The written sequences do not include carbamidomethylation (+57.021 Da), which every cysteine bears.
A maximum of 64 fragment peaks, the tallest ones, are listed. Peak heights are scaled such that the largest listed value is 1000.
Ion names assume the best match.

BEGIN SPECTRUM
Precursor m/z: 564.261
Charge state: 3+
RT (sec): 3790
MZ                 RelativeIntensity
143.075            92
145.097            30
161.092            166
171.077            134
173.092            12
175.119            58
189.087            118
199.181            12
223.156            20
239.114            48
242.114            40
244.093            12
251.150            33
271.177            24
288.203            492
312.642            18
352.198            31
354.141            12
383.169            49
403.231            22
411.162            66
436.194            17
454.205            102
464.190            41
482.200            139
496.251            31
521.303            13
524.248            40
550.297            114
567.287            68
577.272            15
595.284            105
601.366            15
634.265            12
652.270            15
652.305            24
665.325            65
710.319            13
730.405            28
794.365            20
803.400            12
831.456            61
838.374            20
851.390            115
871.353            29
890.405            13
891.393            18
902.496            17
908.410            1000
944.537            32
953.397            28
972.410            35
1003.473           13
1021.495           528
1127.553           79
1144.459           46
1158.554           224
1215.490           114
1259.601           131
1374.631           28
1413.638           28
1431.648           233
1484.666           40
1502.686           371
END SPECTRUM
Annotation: 145.097 (internal TA-CO) | 161.092 (a2) | 171.077 (b2-H2O) | 173.092 (internal TA) | 175.119 (y1) | 189.087 (b2) | 223.156 (internal HL-CO) | 239.114 (internal TH) | 242.114 (b3-H2O) | 244.093 (internal AGD) | 251.150 (internal HL) | 271.177 (y2-NH3) | 288.203 (y2) | 352.198 (internal THL) | 354.141 (internal DTH) | 403.231 (y3) | 411.162 (internal GDTH) | 550.297 (y4) | 652.270 (b7-H2O) | 665.325 (y5) | 794.365 (y6) | 851.390 (y7) | 890.405 (y8-H2O) | 908.410 (y8) | 1021.495 (y9) | 1158.554 (y10) | 1259.601 (y11) | 1374.631 (y12) | 1413.638 (y13-H2O) | 1431.648 (y13) | 1484.666 (y14-H2O) | 1502.686 (y14)
Sequence: STAGDTHLGGEDFDLR
Reliability: 99%
Modifications: none
Chemical formula: C70H107N21O28
Cleavages seen: 14 of 15
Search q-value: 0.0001

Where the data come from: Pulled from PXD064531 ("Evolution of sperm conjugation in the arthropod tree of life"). Sample conditions: organism: Cuerna striata; material: spermatostyles (pooled from several males); extract: SDS-PAGE gel slice, in-gel tryptic digest; fraction: gel slice 3. Peptides were generated by digestion with trypsin. Measurements were performed with Orbitrap Fusion Lumos as the instrument.